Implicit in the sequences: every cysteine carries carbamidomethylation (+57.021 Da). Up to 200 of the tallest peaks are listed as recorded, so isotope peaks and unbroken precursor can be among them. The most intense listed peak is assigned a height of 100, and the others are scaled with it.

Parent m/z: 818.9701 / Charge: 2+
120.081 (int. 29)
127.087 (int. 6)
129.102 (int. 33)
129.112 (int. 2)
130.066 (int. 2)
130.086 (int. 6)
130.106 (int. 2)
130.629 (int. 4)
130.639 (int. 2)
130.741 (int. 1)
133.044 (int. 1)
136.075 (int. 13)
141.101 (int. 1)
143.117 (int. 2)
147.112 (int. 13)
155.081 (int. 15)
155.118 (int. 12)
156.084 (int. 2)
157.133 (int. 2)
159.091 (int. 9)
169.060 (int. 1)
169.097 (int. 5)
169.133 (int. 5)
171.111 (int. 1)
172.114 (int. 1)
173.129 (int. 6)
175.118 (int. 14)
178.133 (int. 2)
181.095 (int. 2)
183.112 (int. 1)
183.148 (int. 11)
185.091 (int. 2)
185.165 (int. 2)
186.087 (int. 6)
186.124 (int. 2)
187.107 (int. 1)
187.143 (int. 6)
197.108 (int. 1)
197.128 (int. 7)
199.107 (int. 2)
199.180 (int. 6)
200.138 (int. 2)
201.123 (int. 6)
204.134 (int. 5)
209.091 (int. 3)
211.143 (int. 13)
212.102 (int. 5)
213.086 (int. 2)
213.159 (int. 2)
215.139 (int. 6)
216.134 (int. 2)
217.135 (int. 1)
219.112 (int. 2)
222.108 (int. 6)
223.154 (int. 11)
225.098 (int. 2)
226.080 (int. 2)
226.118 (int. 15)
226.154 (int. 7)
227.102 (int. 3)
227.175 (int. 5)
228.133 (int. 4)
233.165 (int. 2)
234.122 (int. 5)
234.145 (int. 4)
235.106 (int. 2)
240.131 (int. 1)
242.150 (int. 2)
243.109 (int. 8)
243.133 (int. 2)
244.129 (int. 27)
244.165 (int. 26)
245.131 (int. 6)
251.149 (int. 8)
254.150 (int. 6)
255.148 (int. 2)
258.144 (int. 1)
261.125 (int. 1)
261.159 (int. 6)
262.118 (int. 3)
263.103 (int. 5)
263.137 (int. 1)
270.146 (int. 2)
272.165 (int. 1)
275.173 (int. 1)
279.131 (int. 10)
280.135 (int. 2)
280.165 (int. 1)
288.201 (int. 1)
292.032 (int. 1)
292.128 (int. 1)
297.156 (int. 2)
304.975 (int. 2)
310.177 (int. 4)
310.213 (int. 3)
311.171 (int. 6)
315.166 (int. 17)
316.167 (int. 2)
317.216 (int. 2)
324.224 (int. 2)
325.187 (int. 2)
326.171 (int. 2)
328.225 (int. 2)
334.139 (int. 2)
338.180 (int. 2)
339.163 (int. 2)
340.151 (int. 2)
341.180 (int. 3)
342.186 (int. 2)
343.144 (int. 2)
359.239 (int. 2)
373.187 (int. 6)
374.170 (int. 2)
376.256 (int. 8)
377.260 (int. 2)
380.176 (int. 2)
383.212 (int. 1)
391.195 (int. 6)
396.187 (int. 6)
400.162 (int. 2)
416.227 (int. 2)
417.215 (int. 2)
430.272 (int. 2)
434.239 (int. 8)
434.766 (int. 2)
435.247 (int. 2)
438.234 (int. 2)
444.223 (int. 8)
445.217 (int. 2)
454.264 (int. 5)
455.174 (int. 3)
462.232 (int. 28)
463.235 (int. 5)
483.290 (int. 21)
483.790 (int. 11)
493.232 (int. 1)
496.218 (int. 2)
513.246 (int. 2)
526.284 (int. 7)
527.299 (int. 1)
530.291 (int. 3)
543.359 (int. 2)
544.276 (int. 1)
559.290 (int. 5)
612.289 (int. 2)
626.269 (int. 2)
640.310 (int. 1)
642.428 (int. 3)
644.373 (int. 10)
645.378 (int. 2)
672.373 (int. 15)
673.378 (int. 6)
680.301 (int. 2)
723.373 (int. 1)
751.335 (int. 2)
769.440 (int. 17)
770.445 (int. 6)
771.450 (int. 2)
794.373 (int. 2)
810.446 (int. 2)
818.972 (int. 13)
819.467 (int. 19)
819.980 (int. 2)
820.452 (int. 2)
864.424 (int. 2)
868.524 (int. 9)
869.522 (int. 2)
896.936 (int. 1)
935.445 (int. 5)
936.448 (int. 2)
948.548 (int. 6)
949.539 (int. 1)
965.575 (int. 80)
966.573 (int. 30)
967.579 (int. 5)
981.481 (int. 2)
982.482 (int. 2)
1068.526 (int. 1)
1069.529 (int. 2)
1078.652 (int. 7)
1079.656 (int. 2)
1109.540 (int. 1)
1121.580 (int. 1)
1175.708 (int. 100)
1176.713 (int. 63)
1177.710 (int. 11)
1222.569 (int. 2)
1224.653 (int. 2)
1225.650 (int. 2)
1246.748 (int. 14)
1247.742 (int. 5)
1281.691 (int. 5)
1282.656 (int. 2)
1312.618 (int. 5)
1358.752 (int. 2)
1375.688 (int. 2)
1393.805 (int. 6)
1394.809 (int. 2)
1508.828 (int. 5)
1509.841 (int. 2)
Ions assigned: y(1) at 175.118 | y(2) at 288.201 | y(3) at 359.239 | y(4) at 430.272 | y(5) at 543.359 | y(6) at 642.428 | y(8) at 868.524 | y(8) 2+ at 434.766 | y(9) at 965.575 | y(9) 2+ at 483.290 | y(10) at 1078.652 | y(11) at 1175.708 | y(12) at 1246.748 | y(13) at 1393.805 | y(14) at 1508.828 | b(2) at 244.129 | b(3) at 391.195 | b(4) at 462.232 | b(5) at 559.290 | b(6) at 672.373 | y(9)-NH3 at 948.548 | b(2)-H2O at 226.118 | b(2)-NH3 at 227.102 | b(3)-H2O at 373.187 | b(3)-NH3 at 374.170 | b(4)-H2O at 444.223 | a(2) at 216.134 | a(4) at 434.239 | a(6) at 644.373 | precursor 2+ at 818.972 | int. AP-CO at 141.101 | int. AP at 169.097 | int. PL-CO at 183.148 | int. VL-CO at 185.165 | int. PL at 211.143 | int. VL at 213.159 | int. FA at 219.112 | int. DF-CO at 235.106 | int. DF at 263.103 | int. FAP at 316.167 | int. PEV at 326.171 | int. DFA at 334.139 | F immonium at 120.081 | R immonium at 129.112 | b(2) isotope at 245.131 | b(4) isotope at 463.235 | y(9) 2+ isotope at 483.790 | a(6) isotope at 645.378 | b(6) isotope at 673.378 | precursor 2+ isotope at 819.467 | y(8) isotope at 869.522 | y(9) isotope at 966.573 | y(9) 2nd isotope at 967.579 | y(10) isotope at 1079.656 | y(11) isotope at 1176.713 | y(11) 2nd isotope at 1177.710 | y(12) isotope at 1247.742 | y(13) isotope at 1394.809 | y(14) isotope at 1509.841
Putative IDs:
- KDFAPLPPEVLAALR	0.99
Chemical formula: C77H125N19O20; Bonds covered: 13 of 14; Order not shown by the fragments: P8-E9

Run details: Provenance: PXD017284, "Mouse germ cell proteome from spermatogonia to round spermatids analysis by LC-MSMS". Taxon: Mus musculus. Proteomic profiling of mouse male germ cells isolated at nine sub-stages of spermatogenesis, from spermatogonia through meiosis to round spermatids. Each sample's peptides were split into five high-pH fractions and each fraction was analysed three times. The sample: material: male germ cells; fraction: fraction 4. Proteolysis: trypsin. The instrument was Q Exactive HF, and the fragmentation method was HCD.